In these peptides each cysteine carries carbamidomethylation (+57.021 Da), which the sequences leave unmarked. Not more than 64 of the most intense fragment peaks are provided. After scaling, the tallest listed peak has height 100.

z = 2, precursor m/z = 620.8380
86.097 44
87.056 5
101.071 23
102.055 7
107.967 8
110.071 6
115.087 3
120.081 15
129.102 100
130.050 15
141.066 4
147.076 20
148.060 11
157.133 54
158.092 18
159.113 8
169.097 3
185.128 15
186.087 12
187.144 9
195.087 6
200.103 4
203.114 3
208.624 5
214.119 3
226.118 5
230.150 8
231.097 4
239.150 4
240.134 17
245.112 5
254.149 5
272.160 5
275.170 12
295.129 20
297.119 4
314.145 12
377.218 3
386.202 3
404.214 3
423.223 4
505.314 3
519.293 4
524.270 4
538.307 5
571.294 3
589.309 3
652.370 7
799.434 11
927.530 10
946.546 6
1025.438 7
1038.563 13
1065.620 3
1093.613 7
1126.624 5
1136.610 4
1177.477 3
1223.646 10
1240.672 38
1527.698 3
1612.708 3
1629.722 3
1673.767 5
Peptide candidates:
* NAQKFKTKFE (confident, 99%)
Mods: none
Backbone bonds with an ion: 9 of 9
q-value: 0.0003
Species: Homo sapiens
Peak labels: a1 87.06; Q immonium 101.07; E immonium 102.06; F immonium 120.08; y1-H2O 130.05; y1 148.06; a2 158.09; b2 186.09; y2 295.13; b3-NH3 297.12; b3 314.15; internal-FKT 377.22; y3 423.22; internal-KFKT 505.31; y8-H2O++ 519.29; y4 524.27; b9-H2O++ 538.31; b5-H2O 571.29; b5 589.31; y5 652.37; y6 799.43; y7 927.53; b8 946.55; y8-NH3 1038.56; a9 1065.62; b9 1093.61; y9 1126.62; p 1240.67

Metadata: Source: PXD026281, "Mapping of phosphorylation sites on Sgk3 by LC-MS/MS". Species: Homo sapiens. Affinity- and ion-exchange-purified Sgk3 was reduced, alkylated with iodoacetamide, digested with GluC in urea/ammonium bicarbonate, and desalted on C18 stagetips. Nano-LC on a C18 column with a 60 min gradient, then data-dependent HCD on a Q Exactive HF or HF-X. Enzyme used for proteolysis: Glu-C. Fragments with a clear isotope pattern were recalculated as singly charged ions.